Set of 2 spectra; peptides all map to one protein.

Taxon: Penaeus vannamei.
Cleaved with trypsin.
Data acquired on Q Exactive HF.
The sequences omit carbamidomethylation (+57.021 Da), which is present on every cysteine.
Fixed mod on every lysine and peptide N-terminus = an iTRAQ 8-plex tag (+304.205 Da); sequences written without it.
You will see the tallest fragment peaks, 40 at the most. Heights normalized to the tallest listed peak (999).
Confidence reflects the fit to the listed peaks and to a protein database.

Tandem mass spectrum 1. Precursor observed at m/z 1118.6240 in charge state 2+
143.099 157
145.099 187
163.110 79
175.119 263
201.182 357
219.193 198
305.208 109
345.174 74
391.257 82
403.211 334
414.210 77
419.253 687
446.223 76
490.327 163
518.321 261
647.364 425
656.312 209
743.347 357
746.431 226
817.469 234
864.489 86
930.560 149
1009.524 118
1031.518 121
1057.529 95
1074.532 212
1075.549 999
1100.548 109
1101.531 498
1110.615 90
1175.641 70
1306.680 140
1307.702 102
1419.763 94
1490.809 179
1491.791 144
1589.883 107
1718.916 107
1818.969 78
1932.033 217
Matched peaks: 419.253 (b1); 647.364 (b3); 743.347 (y6); 403.211 (y3); 175.119 (y1); 518.321 (b2); 817.469 (b5); 746.431 (b4); 1490.809 (y10); 490.327 (a2); 930.560 (b6); 1306.680 (y8); 305.208 (intact tag); 1589.883 (y11); 1718.916 (y12); 1419.763 (y9); 391.257 (a1); 1175.641 (y7)
Best hit: NVEVAIMKPNEPMR (almost certain, 99%)

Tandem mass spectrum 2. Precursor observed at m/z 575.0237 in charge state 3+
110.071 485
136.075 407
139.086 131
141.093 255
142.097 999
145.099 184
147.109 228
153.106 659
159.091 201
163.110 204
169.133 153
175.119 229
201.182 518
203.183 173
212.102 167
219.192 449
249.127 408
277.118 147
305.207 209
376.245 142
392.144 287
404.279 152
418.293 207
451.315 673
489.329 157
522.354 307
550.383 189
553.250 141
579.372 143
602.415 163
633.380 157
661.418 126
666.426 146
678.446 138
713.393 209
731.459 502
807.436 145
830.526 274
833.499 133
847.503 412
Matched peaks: 451.315 (y1); 731.459 (b4); 522.354 (y2); 830.526 (b5); 602.415 (b3); 489.329 (b2); 579.372 (y3); 376.245 (b1)
Best hit: ALLEVVQSGAK (almost certain, 99%)

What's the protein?
Proteasome subunit alpha type (C7M84_007756, A0A3R7QBK5).

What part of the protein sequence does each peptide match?
ALLEVVQSGAK (185-195), NVEVAIMKPNEPMR (196-209).

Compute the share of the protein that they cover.
11% of the sequence (25 out of 220 residues).